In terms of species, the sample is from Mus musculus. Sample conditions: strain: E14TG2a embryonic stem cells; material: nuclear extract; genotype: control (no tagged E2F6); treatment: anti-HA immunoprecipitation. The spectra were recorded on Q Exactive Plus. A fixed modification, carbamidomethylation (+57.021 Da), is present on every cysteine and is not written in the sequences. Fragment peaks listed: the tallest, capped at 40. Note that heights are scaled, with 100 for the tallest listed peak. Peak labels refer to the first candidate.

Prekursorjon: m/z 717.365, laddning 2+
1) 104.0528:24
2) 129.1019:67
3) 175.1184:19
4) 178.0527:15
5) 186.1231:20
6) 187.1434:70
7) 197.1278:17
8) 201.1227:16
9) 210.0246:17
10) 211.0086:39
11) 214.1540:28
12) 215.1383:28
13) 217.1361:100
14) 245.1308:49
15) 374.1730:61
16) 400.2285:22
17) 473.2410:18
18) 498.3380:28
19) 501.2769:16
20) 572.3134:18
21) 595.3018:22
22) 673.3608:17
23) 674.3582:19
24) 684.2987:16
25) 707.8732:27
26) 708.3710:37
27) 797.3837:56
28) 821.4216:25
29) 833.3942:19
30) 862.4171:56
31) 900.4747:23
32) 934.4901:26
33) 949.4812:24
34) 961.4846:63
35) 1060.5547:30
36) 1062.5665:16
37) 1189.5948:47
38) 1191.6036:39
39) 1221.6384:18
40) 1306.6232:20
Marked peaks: no assignments
Shortlist: unassigned
Observed mass: 1432.715 Da